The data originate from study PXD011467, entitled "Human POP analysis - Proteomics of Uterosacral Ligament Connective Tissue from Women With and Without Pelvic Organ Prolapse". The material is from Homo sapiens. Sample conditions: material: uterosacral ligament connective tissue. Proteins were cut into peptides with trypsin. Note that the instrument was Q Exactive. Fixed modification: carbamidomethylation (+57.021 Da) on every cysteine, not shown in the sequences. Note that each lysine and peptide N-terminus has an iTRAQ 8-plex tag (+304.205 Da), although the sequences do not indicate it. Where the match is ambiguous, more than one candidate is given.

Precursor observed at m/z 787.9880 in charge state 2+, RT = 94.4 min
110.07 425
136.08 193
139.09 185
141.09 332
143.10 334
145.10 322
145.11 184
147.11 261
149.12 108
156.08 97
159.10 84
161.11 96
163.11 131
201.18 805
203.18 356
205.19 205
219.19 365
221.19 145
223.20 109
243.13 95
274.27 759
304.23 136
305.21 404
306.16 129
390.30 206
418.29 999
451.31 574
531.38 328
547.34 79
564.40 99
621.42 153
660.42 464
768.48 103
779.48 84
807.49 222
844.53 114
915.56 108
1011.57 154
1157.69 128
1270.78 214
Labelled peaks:
tag ion	305.21
a1	390.30
b1	418.29
y1	451.31
b2	531.38
y2	564.40
y3	621.42
b3	660.42
y4	768.48
prec-NH3^2	779.48
b4	807.49
y5	915.56
b6	1011.57
y7	1157.69
Interpretation: ILEFFGLK
Confidence: secure, 99%
Precursor mass error: -5.0 ppm; Explained intensity: 39%; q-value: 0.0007; Source protein: Protein disulfide-isomerase (P4HB, P07237); Location: 301-308; Organism: Homo sapiens; Precursor neutral mass: 1573.961 Da